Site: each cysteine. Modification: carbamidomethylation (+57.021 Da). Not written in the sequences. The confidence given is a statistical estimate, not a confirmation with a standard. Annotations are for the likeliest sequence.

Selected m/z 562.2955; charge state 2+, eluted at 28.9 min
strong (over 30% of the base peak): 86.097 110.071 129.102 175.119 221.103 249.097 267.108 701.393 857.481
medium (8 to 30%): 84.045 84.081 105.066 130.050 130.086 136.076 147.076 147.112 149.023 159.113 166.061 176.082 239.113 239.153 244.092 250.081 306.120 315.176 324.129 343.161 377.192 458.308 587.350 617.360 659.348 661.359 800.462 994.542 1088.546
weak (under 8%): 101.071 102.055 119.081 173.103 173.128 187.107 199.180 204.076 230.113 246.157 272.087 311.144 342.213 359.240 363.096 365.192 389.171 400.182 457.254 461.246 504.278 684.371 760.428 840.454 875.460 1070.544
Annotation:
84.045 E-H2O immonium
86.097 L/I immonium
102.055 a1
110.071 H immonium
175.119 y1
239.113 a2
244.092 internal NE
246.157 y2
249.097 b2-H2O
267.108 b2
306.120 b3-H2O
324.129 b3
342.213 y3-NH3
343.161 internal VNE
359.240 y3
400.182 internal GVNE
458.308 y4
587.350 y5
684.371 y6-NH3
701.393 y6
800.462 y7
840.454 y8-NH3
857.481 y8
994.542 y9
Suggested sequence: EHGVNEVLAR (confidence 99%)
Modifications: none
Chemical formula: C47H78N16O16
Calculated mass: 1122.5782 Da
Error: -1.5 ppm
Cleavages seen: 9 of 9
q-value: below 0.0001
Protein's organism: Schistosoma mansoni
Observed mass: 1122.576 Da
Stretches of unproven order: none

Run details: Source organism: Schistosoma mansoni. Sample conditions: material: male head; time: adult, 45 days after mouse infection; sex: male. Digestion enzyme: trypsin.